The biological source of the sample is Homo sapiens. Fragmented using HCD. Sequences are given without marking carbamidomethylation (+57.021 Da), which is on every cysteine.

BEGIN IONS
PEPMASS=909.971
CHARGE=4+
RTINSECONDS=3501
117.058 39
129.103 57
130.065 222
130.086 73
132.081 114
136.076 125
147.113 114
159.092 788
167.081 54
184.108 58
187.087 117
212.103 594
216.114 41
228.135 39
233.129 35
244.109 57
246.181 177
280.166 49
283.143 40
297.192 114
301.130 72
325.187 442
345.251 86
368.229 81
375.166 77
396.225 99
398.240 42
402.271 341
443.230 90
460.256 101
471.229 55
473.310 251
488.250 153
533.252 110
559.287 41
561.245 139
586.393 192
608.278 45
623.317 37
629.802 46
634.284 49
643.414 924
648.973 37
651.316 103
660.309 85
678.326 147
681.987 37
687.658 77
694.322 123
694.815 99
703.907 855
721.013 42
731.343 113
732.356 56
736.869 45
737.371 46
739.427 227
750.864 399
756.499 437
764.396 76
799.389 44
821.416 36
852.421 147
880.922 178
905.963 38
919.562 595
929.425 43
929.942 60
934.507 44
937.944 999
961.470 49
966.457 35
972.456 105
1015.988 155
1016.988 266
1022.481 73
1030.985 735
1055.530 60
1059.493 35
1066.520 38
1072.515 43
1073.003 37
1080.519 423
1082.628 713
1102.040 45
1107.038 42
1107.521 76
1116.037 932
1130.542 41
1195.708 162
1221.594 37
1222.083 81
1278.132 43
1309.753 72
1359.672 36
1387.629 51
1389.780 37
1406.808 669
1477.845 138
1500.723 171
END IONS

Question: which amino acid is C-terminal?
That is lysine (K).

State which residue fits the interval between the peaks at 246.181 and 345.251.
For a gap of 99.070, the match is valine (V), with residue mass 99.068.

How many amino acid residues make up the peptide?
It contains 34 residues.

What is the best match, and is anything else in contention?
* IGGNHEASNHLQELPYGGWVAPNIYYLGLAGVVK (0.99)

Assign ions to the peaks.
129.103 y1-H2O
130.086 y1-NH3
136.076 Y immonium
147.113 y1
159.092 W immonium
184.108 int. PN-CO
212.103 int. PN
216.114 int. GW-CO
228.135 b3
244.109 int. GW
246.181 y2
301.130 int. GGW
325.187 int. PNI
345.251 y3
375.166 b8-NH3 2+
396.225 int. APNI
402.271 y4
473.310 y5
488.250 int. PNIY
561.245 int. PYGGW
586.393 y6
608.278 b6
629.802 b12 2+
643.414 y7
651.316 int. PNIYY
687.658 b19 3+
694.322 b13 2+
703.907 y13 2+
739.427 y14 2+
750.864 b14 2+
756.499 y8
764.396 int. PNIYYL
799.389 b15 2+
852.421 b24 3+
880.922 b16 2+
919.562 y9
929.425 b18-NH3 2+
937.944 b18 2+
1030.985 b19 2+
1055.530 b29 3+
1080.519 b20 2+
1082.628 y10
1107.038 b21-H2O 2+
1107.521 b21-NH3 2+
1116.037 b21 2+
1130.542 b11
1195.708 y11
1221.594 b23 2+
1278.132 b24 2+
1309.753 y12
1387.629 b13
1389.780 y13-NH3
1406.808 y13
1477.845 y14
1500.723 b14

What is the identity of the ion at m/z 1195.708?
The annotation at m/z 1195.708 is y11, which stands for the last 11 residues (IYYLGLAGVVK), charge 1+.